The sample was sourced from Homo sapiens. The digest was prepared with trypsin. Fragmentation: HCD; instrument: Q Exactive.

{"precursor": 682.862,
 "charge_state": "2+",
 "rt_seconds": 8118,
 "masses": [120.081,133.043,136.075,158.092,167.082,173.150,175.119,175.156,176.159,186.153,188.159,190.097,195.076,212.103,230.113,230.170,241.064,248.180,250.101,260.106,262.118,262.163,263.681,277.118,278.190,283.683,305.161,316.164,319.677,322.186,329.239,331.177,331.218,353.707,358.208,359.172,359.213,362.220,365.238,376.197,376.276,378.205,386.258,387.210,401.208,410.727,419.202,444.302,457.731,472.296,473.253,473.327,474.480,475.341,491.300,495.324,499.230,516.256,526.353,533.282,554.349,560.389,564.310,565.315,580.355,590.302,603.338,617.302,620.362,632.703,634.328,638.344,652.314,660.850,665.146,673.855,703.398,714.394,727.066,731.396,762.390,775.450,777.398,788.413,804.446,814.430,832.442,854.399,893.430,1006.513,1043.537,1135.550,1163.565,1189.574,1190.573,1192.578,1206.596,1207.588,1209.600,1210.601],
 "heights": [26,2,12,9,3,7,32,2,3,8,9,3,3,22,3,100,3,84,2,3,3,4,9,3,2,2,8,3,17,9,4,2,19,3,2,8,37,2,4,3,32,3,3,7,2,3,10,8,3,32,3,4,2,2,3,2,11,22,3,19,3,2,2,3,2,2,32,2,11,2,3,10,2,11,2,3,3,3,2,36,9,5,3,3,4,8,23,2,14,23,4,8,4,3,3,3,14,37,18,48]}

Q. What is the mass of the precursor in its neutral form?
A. It is 1363.709 Da, since (m/z − 1.00728) × 2 gives that value.

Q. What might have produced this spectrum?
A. [+229.1629]-ELMQTPNFR
Match confidence: high

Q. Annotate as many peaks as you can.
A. 230.170 -> tag ion, 359.213 -> b1+, 731.396 -> b4+, 175.119 -> y1+, 472.296 -> b2+, 603.338 -> b3+, 120.081 -> imm F, 1006.513 -> y8+, 832.442 -> b5+, 516.256 -> y4-NH3+, 331.218 -> a1+, 533.282 -> y4+, 893.430 -> y7+, 419.202 -> y3-NH3+, 762.390 -> y6+, 322.186 -> y2+, 158.092 -> y1-NH3+, 359.172 -> internal PNF, 814.430 -> b5-H2O+, 444.302 -> a2+, 305.161 -> y2-NH3+, 804.446 -> a5+, 1043.537 -> b7+, 703.398 -> a4+, 634.328 -> y5+, 673.855 -> parent-H2O++, 617.302 -> y5-NH3+

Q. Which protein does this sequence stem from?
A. Glycerol-3-phosphate dehydrogenase [NAD(+)], cytoplasmic (GPD1, P21695), residues 179 to 187.

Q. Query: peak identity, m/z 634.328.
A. Identity of m/z 634.328: y5+ - the last 5 residues (TPNFR), charge 1+.